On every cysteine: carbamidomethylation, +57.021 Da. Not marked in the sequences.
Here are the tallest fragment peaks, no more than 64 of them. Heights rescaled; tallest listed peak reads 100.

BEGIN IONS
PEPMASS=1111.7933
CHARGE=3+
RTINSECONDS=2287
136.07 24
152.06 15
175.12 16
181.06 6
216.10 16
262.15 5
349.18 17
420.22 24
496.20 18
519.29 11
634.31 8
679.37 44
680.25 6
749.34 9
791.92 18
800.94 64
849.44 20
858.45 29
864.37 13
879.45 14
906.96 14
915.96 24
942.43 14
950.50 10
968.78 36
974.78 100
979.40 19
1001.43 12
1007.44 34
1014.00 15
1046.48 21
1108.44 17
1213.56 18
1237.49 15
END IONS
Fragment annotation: y1 175.12, y8 950.50, y12 2+ 679.37, y14 2+ 800.94, y15 2+ 858.45, y16 2+ 915.96, b2 216.10, y14-H2O 2+ 791.92, y15-H2O 2+ 849.44, y16-H2O 2+ 906.96, y18-H2O 2+ 1014.00, int(PPGED) 496.20
Interpretation: SQPPGEDS[+79.9663]DT[+79.9663]DVDDDSRPPGRPAEVHLER
Assignment confidence: low, 40%
Alternative assignments: SQPPGEDS[+79.9663]DTDVDDDS[+79.9663]RPPGRPAEVHLER, very low, 20%; S[+79.9663]QPPGEDS[+79.9663]DTDVDDDSRPPGRPAEVHLER, very low, 10%; SQPPGEDSDT[+79.9663]DVDDDS[+79.9663]RPPGRPAEVHLER, very low, 10%
Neutral mass: 3332.358 Da

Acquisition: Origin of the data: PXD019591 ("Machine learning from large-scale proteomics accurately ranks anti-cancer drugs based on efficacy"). The sample was sourced from Homo sapiens. Peptides were produced with trypsin as the protease. Spectrometer: Q Exactive Plus.